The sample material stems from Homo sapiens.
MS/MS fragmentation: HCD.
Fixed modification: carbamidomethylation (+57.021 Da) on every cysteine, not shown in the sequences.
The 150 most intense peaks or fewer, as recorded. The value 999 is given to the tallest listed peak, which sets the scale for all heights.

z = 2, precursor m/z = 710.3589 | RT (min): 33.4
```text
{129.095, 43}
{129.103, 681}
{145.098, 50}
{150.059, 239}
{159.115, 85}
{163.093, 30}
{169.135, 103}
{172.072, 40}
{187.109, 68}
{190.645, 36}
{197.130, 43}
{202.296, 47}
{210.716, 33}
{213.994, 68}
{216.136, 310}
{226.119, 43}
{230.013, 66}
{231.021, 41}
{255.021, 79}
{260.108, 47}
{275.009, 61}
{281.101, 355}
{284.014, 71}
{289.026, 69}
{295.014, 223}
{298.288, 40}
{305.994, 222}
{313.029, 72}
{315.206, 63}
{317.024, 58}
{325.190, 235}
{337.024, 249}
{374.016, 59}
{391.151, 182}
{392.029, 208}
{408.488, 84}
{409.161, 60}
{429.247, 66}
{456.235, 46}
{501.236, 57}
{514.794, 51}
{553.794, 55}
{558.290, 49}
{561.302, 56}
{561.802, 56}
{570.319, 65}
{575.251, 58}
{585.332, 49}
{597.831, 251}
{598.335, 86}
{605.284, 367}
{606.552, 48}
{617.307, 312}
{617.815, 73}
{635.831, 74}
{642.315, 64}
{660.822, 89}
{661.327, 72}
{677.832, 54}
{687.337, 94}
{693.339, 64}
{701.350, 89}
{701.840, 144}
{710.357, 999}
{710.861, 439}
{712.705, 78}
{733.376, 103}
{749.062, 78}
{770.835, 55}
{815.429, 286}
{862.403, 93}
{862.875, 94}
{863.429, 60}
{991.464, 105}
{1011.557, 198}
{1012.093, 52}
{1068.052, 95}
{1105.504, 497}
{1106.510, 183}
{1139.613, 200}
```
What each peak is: 150.06 [y1 +M], 281.10 [y2 +M], 409.16 [y3 +Q], 605.28 [y5 +PV], 733.38 [y6 +K], 991.46 [y8 +EE], 1105.50 [y9 +N], 617.31 [y10²⁺ +K], 660.82 [y11²⁺ +S], 187.11 [b2 +VS], 315.21 [b3 +K], 429.25 [b4 +N], 558.29 [b5 +E], 687.34 [b6 +E], 815.43 [b7 +K], 1011.56 [b9 +PV], 1139.61 [b10 +Q], 570.32 [b10²⁺], 635.83 [b11²⁺ +M], 391.15 [y3-H2O], 561.30 [b10-H2O²⁺], 561.80 [b10-NH3²⁺], 159.12 [a2], 701.35 [precursor-H2O²⁺], 701.84 [precursor-NH3²⁺], 710.36 [precursor²⁺], 169.14 [internal PV-CO], 197.13 [internal PV], 216.14 [internal SK], 260.11 [internal QM], 325.19 [internal PVQ], 501.24 [internal KNEE], 661.33 [y11²⁺+i], 710.86 [precursor²⁺+i], 1106.51 [y9+i]
Match: VSKNEEKPVQMM, 99%
Share of listed intensity explained: 60%; Bonds covered: 10 of 11; Source protein: Serpin B6 (SERPINB6, P35237); Order not shown by the fragments: P8-V9